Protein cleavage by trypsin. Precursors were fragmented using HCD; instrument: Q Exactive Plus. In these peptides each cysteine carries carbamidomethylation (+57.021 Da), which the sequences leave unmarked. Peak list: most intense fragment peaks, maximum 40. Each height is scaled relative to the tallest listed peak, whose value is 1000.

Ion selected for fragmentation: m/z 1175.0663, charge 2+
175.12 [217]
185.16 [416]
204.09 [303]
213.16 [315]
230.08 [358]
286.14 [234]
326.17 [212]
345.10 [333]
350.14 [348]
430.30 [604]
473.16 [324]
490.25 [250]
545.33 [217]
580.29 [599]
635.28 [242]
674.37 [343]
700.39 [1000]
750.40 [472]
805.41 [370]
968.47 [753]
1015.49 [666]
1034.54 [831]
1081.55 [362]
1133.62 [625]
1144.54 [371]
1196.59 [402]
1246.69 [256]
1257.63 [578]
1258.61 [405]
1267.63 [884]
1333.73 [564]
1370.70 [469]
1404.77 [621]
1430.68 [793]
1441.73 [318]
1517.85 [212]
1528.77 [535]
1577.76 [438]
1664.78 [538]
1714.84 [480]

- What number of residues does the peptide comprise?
  The peptide has 20 residues.

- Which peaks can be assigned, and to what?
  286.14 -> b3, 326.17 -> int(PID), 490.25 -> y4, 635.28 -> b5, 700.39 -> y6, 1015.49 -> y9, 1144.54 -> y10, 1257.63 -> y11, 1370.70 -> y12, 1441.73 -> y13, 1528.77 -> y14, 1714.84 -> y15

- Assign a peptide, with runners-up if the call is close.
  VGEYWWSAILEGEEPIDIDK 99%

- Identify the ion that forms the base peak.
  The m/z 700.39 peak is y6, meaning the last 6 residues (PIDIDK), charge 1+.

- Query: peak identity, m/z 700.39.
  The peak at m/z 700.39 is y6: the last 6 residues (PIDIDK), charge 1+.

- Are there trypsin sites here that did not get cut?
  There are none.